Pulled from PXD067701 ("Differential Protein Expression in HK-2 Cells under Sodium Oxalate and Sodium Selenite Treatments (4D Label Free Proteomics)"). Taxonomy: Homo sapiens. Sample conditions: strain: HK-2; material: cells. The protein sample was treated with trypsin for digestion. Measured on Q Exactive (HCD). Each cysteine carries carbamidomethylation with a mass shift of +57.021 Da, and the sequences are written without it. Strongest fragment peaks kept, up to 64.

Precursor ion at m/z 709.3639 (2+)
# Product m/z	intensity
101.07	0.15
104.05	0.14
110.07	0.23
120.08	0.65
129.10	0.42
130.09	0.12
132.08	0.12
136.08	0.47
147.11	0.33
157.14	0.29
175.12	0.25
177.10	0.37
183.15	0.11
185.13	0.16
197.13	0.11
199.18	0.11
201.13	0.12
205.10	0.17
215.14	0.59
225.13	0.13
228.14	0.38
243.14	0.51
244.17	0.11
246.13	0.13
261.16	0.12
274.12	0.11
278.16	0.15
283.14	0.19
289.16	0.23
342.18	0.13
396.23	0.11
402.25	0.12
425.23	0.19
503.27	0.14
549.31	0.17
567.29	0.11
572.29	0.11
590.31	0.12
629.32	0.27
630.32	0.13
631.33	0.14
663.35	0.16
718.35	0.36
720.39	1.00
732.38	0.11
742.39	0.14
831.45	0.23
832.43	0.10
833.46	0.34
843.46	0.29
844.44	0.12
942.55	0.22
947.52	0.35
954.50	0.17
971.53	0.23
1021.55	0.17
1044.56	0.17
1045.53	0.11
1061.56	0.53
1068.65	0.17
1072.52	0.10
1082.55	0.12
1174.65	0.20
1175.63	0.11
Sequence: GFNQQTLGFFMK [firm]
Molecular formula: C66H96N16O17S; Explained intensity: 27%; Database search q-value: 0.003; Protein match: CAAX prenyl protease 1 homolog (ZMPSTE24, O75844); Protein's organism: Homo sapiens; Order taken from the database: G1-F2, N3-Q5
Ions assigned:
101.07,imm(Q)
104.05,imm(M)
120.08,imm(F)
129.10,y1-H2O
130.09,y1-NH3
147.11,y1
177.10,a2
205.10,b2
278.16,y2
425.23,y3
572.29,y4
629.32,y5
742.39,y6
843.46,y7
954.50,y8-NH3
1082.55,y9-NH3